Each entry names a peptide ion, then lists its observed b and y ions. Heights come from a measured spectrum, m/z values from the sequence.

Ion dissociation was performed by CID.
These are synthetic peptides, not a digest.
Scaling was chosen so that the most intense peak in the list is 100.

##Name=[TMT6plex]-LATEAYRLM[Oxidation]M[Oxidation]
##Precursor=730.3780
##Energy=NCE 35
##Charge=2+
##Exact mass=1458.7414
313.089(6.2) "y2"
343.254(68.8) "b1"
414.291(65.6) "b2"
426.173(12.5) "y3"
515.339(28.1) "b3"
517.795(43.8) "b7++"
559.254(3.1) "y9++"
574.337(21.9) "b8++"
582.274(12.5) "y4"
644.382(100.0) "b4"
647.855(84.4) "b9++"
715.419(31.2) "b5"
745.337(9.4) "y5"
816.374(59.4) "y6"
878.482(28.1) "b6"
945.417(18.8) "y7"
1034.583(15.6) "b7"
1046.464(31.2) "y8"
1117.502(50.0) "y9"
1147.667(6.2) "b8"
$$$$

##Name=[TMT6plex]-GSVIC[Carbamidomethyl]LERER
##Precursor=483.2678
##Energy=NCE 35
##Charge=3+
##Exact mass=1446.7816
175.119(21.9) "y1"
230.635(30.5) "y3++"
287.192(3.7) "b1"
295.156(1.2) "y4++"
304.162(7.3) "y2"
351.698(9.8) "y5++"
374.224(8.5) "b2"
431.714(7.3) "y6++"
460.263(4.9) "y3"
473.292(63.4) "b3"
537.790(4.9) "y8++"
572.821(42.7) "b8++"
581.306(9.8) "y9++"
586.376(45.1) "b4"
589.305(3.7) "y4"
637.342(100.0) "b9++"
702.389(3.7) "y5"
746.407(12.2) "b5"
859.491(3.7) "b6"
862.420(2.4) "y6"
988.534(14.6) "b7"
$$$$

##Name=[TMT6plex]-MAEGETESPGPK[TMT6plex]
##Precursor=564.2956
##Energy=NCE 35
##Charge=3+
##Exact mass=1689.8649
237.168(10.0) "y2++"
265.679(2.0) "y3++"
314.205(100.0) "y4++"
357.721(24.0) "y5++"
376.276(9.0) "y1"
422.242(2.0) "y6++"
432.248(2.0) "b2"
472.766(4.0) "y7++"
473.328(34.0) "y2"
530.350(31.0) "y3"
537.287(3.0) "y8++"
618.312(1.0) "b4"
627.403(53.0) "y4"
714.435(8.0) "y5"
747.354(9.0) "b5"
848.402(4.0) "b6"
977.445(12.0) "b7"
1064.477(34.0) "b8"
1218.551(1.0) "b10"
$$$$

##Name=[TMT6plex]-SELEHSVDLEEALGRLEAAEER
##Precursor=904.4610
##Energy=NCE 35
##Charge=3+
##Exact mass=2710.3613
304.162(20.0) "y2"
317.202(4.0) "b1"
413.219(6.0) "b5++"
433.204(8.0) "y3"
446.245(18.0) "b2"
456.735(9.0) "b6++"
487.257(5.0) "y8++"
504.241(4.0) "y4"
506.269(3.0) "b7++"
515.767(5.0) "y9++"
559.329(16.0) "b3"
563.783(25.0) "b8++"
572.309(5.0) "y10++"
575.278(21.0) "y5"
607.828(23.0) "y11++"
620.325(8.0) "b9++"
672.349(27.0) "y12++"
684.846(13.0) "b10++"
688.371(38.0) "b4"
704.321(11.0) "y6"
736.871(5.0) "y13++"
749.367(21.0) "b11++"
784.886(16.0) "b12++"
793.413(100.0) "y14++"
817.405(15.0) "y7"
825.430(16.0) "b5"
841.428(14.0) "b13++"
850.926(12.0) "y15++"
869.938(11.0) "b14++"
912.462(10.0) "b6"
943.976(11.0) "y17++"
947.989(9.0) "b15++"
973.506(6.0) "y8"
1004.531(8.0) "b16++"
1011.531(12.0) "b7"
1012.506(53.0) "y18++"
1030.528(6.0) "y9"
1069.052(28.0) "b17++"
1077.027(7.0) "y19++"
1104.571(14.0) "b18++"
1126.558(52.0) "b8"
1133.569(25.0) "y20++"
1140.089(9.0) "b19++"
1143.612(4.0) "y10"
1198.090(11.0) "y21++"
1204.611(94.0) "b20++"
1214.649(5.0) "y11"
1239.642(6.0) "b9"
1269.132(48.0) "b21++"
1343.691(3.0) "y12"
1368.684(8.0) "b10"
1497.727(7.0) "b11"
1568.764(4.0) "b12"
1585.818(5.0) "y14"
1681.848(1.0) "b13"
$$$$

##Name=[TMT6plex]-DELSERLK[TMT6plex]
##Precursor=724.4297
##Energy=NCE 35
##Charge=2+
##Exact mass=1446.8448
345.197(23.7) "b1"
376.276(13.2) "y1"
474.240(13.2) "b2"
480.253(5.3) "b6++"
487.813(18.4) "y6++"
489.360(10.5) "y2"
552.335(100.0) "y7++"
587.324(7.9) "b3"
645.461(29.0) "y3"
674.356(5.3) "b4"
803.398(13.2) "b5"
861.536(5.3) "y5"
959.500(5.3) "b6"
974.620(13.2) "y6"
1072.584(5.3) "b7"
1103.662(21.1) "y7"
$$$$

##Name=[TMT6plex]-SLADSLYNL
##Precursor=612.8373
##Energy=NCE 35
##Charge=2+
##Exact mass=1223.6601
246.145(18.3) "y2"
317.202(3.3) "b1"
409.208(43.3) "y3"
430.286(11.7) "b2"
501.323(13.3) "b3"
522.292(8.3) "y4"
616.350(1.7) "b4"
703.382(10.0) "b5"
724.351(3.3) "y6"
795.388(1.7) "y7"
816.466(100.0) "b6"
979.530(70.0) "b7"
1093.573(6.7) "b8"
$$$$

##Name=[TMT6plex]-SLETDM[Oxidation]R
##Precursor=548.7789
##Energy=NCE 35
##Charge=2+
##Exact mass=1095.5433
322.154(37.5) "y2"
538.229(1.8) "y4"
559.329(5.4) "b3"
775.404(100.0) "b5"
$$$$

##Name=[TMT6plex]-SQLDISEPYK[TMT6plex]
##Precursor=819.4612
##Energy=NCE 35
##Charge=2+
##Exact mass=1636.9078
317.202(5.0) "b1"
376.276(23.0) "y1"
426.737(3.0) "y5++"
445.261(14.0) "b2"
539.339(4.0) "y2"
540.792(1.0) "y7++"
558.345(11.0) "b3"
636.392(100.0) "y3"
673.372(94.0) "b4"
765.434(16.0) "y4"
786.456(30.0) "b5"
852.466(29.0) "y5"
873.488(16.0) "b6"
965.551(57.0) "y6"
1002.531(59.0) "b7"
1080.578(20.0) "y7"
1099.583(1.0) "b8"
1193.661(8.0) "y8"
1262.647(7.0) "b9"
1321.720(3.0) "y9"
$$$$

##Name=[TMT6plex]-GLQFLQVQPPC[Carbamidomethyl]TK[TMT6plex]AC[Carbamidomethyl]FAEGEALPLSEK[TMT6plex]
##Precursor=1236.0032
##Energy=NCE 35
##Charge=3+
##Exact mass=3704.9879
376.276(4.0) "y1"
400.276(2.0) "b2"
505.318(3.0) "y2"
528.334(8.0) "b3"
592.350(8.0) "y3"
675.403(12.0) "b4"
705.434(2.0) "y4"
760.414(2.0) "y12++"
788.487(15.0) "b5"
802.487(47.0) "y5"
915.571(13.0) "y6"
916.545(31.0) "b6"
978.561(9.0) "b13++"
986.608(12.0) "y7"
1014.079(4.0) "b14++"
1015.614(33.0) "b7"
1054.577(4.0) "y15++"
1094.095(5.0) "b15++"
1105.101(3.0) "y16++"
1115.651(8.0) "y8"
1143.672(80.0) "b8"
1167.629(8.0) "b16++"
1172.672(22.0) "y9"
1185.116(6.0) "y17++"
1203.147(29.0) "b17++"
1240.725(1.0) "b9"
1267.669(21.0) "b18++"
1282.169(100.0) "y19++"
1296.179(4.0) "b19++"
1301.715(7.0) "y10"
1337.778(30.0) "b10"
1346.198(17.0) "y20++"
1360.701(25.0) "b20++"
1372.752(7.0) "y11"
1395.732(34.0) "y21++"
1452.761(30.0) "b22++"
1459.761(12.0) "y22++"
1497.809(2.0) "b11"
1516.303(6.0) "y23++"
1519.821(7.0) "y12"
1557.830(2.0) "b24++"
1589.838(10.0) "y24++"
1598.856(2.0) "b12"
1601.346(1.0) "b25++"
1653.867(4.0) "y25++"
1665.867(11.0) "b26++"
1679.851(7.0) "y13"
1750.888(6.0) "y14"
$$$$

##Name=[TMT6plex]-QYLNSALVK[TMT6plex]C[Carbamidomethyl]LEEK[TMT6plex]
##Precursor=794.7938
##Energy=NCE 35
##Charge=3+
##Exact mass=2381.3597
358.229(18.2) "b1"
376.276(68.2) "y1"
454.241(2.3) "y5++"
505.318(45.5) "y2"
521.292(15.9) "b2"
632.870(77.3) "y6++"
634.361(43.2) "y3"
682.405(56.8) "y7++"
738.453(100.0) "b9++"
747.445(38.6) "y4"
748.419(27.3) "b4"
774.465(95.5) "y9++"
818.468(45.5) "b10++"
835.451(34.1) "b5"
875.010(43.2) "b11++"
906.488(34.1) "b6"
907.476(65.9) "y5"
931.545(65.9) "y12++"
939.532(68.2) "b12++"
1004.053(59.1) "b13++"
1013.076(97.7) "y13++"
1019.572(29.5) "b7"
1118.641(13.6) "b8"
1264.734(15.9) "y6"
1476.886(4.5) "y8"
1749.013(2.3) "b11"
$$$$

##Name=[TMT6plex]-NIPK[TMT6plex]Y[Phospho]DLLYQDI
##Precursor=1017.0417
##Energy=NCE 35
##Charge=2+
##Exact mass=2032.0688
344.213(10.0) "b1"
457.297(10.0) "b2"
538.251(3.0) "y4"
554.350(1.0) "b3"
635.336(10.0) "b6++"
651.335(5.0) "y5"
691.878(4.0) "b7++"
740.370(2.0) "y9++"
748.420(16.0) "b8++"
764.419(17.0) "y6"
788.897(4.0) "y10++"
829.952(13.0) "b9++"
845.439(8.0) "y11++"
879.446(9.0) "y7"
893.981(27.0) "b10++"
911.608(33.0) "b4"
951.494(100.0) "b11++"
1154.638(6.0) "b5"
1269.664(14.0) "b6"
1382.749(3.0) "b7"
1479.733(2.0) "y9"
1495.833(2.0) "b8"
1576.786(10.0) "y10"
1689.870(2.0) "y11"
$$$$

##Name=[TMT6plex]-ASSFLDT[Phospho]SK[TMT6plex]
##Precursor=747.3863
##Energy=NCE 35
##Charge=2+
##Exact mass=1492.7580
301.207(7.0) "b1"
376.276(35.0) "y1"
380.178(2.0) "y4++"
388.239(6.0) "b2"
463.308(100.0) "y2"
475.271(14.0) "b3"
510.254(2.0) "y6++"
553.770(1.0) "y7++"
597.286(2.0) "y8++"
622.340(13.0) "b4"
644.322(30.0) "y3"
735.424(27.0) "b5"
759.349(3.0) "y4"
850.451(69.0) "b6"
872.433(5.0) "y5"
1019.501(4.0) "y6"
1031.465(4.0) "b7"
1106.533(3.0) "y7"
1118.497(8.0) "b8"
1193.565(6.0) "y8"
$$$$

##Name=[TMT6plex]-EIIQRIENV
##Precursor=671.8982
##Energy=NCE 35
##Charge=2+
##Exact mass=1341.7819
232.129(1.0) "y2"
359.213(19.0) "b1"
435.274(21.0) "b5++"
472.297(17.0) "b2"
491.816(6.0) "b6++"
492.795(2.0) "y8++"
556.337(71.0) "b7++"
585.381(23.0) "b3"
613.359(100.0) "b8++"
630.357(5.0) "y5"
713.440(12.0) "b4"
758.416(8.0) "y6"
869.541(2.0) "b5"
871.500(15.0) "y7"
982.625(1.0) "b6"
984.584(22.0) "y8"
1111.667(3.0) "b7"
$$$$

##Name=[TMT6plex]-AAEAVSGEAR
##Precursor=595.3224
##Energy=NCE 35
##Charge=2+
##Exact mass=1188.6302
175.119(6.0) "y1"
246.156(74.0) "y2"
260.130(3.0) "y5++"
301.207(19.0) "b1"
309.664(1.0) "y6++"
345.182(7.0) "y7++"
372.244(15.0) "b2"
409.704(5.0) "y8++"
432.220(10.0) "y4"
501.287(39.0) "b3"
519.252(13.0) "y5"
572.324(45.0) "b4"
618.321(11.0) "y6"
671.393(49.0) "b5"
689.358(34.0) "y7"
758.425(31.0) "b6"
815.446(22.0) "b7"
818.400(14.0) "y8"
889.437(31.0) "y9"
944.489(100.0) "b8"
1015.526(21.0) "b9"
$$$$